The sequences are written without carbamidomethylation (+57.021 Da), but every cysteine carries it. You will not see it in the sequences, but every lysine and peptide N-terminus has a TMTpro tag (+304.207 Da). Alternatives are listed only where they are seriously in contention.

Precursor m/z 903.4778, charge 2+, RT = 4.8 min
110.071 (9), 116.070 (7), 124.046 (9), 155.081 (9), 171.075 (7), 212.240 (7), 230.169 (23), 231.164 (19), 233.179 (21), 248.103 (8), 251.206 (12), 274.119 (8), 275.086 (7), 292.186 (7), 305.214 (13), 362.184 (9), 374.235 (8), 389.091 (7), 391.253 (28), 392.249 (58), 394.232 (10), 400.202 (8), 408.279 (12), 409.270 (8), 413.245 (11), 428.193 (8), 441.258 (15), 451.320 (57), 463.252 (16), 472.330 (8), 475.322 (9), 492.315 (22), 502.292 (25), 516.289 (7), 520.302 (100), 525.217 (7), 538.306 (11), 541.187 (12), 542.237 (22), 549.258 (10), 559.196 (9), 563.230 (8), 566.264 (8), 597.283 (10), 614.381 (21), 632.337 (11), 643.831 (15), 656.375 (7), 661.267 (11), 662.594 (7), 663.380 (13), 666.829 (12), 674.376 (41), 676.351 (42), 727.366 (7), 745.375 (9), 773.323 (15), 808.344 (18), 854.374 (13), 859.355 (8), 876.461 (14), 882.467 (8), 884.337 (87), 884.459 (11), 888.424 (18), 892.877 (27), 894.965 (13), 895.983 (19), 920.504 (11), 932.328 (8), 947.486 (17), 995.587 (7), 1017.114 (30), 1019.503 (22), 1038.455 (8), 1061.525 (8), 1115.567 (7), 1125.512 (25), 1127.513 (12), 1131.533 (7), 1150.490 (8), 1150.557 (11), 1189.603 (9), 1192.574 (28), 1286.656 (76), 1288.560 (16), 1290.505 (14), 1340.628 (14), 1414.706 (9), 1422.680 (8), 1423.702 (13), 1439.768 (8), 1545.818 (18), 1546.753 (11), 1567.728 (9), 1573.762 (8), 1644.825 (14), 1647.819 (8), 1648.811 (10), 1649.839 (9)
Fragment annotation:
| m/z | ion |
|---|---|
| 451.320 | y1+ +K |
| 614.381 | y2+ +Y |
| 1019.503 | y5+ +CNM |
| 1189.603 | y7+ +GL |
| 1286.656 | y8+ +P |
| 643.831 | y8++ |
| 1414.706 | y9+ +Q |
| 392.249 | b1+ +S |
| 520.302 | b2+ +Q |
| 674.376 | b4+ +PG |
| 947.486 | b6+ +LC |
| 1061.525 | b7+ +N |
| 1192.574 | b8+ +M |
| 1115.567 | y6-NH3+ |
| 502.292 | b2-H2O+ |
| 656.375 | b4-H2O+ |
| 492.315 | a2+ |
| 894.965 | precursor-NH3++ |
| 428.193 | int(PGLC) |
| 542.237 | int(PGLCN) |
| 305.214 | cleaved tag |
Best match: SQPGLCNMYK, probability 99%
Modified residues: only the fixed ones; Chemical formula: C66[13C]14H130N16[15N]4O22S2; Theoretical neutral mass: 1804.9461 Da; Intensity explained: 36%; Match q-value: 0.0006; Protein: Isoform 3 of Myelin basic protein (MBP, P02686-3); Location: 76-85; Protein's organism: Homo sapiens; Precursor neutral mass: 1804.941 Da

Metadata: Sample origin: Homo sapiens. The protease here was trypsin. Peptides were fragmented with HCD and the spectra were recorded on Orbitrap Astral.